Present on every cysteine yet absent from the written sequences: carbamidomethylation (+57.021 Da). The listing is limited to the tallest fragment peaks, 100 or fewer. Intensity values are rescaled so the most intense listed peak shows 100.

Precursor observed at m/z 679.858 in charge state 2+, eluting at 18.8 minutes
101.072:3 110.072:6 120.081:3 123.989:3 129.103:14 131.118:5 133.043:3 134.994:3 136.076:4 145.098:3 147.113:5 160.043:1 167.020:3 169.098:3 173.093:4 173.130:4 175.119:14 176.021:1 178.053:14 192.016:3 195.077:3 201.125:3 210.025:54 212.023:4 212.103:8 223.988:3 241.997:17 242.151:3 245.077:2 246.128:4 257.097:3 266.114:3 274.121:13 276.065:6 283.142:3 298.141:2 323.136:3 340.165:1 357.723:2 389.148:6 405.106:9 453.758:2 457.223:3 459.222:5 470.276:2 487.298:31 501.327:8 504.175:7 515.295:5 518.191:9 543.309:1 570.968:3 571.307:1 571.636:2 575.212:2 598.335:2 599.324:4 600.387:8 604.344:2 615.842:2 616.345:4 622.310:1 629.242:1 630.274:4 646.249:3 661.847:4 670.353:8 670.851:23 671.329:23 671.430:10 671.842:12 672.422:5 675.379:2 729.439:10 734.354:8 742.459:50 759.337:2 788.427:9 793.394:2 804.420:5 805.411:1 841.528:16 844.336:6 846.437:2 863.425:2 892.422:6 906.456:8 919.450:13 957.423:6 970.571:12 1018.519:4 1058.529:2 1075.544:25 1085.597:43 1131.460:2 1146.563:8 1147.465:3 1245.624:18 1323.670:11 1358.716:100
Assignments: y1 +R at 175.119 | y4 +PSK at 487.298 | y5 +I at 600.387 | y6 +A at 671.430 | y7 +A at 742.459 | y8 +V at 841.528 | y9 +E at 970.571 | y10 +D at 1085.597 | y10++ at 543.309 | y11 +C at 1245.624 | b2 +IC at 274.121 | b3 +D at 389.148 | b4 +E at 518.191 | b7 +VAA at 759.337 | y4-NH3 at 470.276 | a2 at 246.128 | p-H2O++ at 670.851 | p at 1358.716 | int(VAA) at 242.151 | int(CDE) at 405.106 | int(CDEV) at 504.175 | imm C(cam) at 133.043
Assignment: ICDEVAAIPSKR - confident
Modified residues: only the fixed ones
Share of listed intensity explained: 47%
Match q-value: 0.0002
From protein: Ribosomal protein S17, putative (ACA1_181970, L8HA34)
Taxon: Acanthamoeba castellanii
Order not fixed by the main ion series: P9-K11

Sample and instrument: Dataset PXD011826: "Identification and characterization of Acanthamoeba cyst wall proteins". Material from Acanthamoeba castellanii str. Neff was analysed. Enzyme used for proteolysis: trypsin.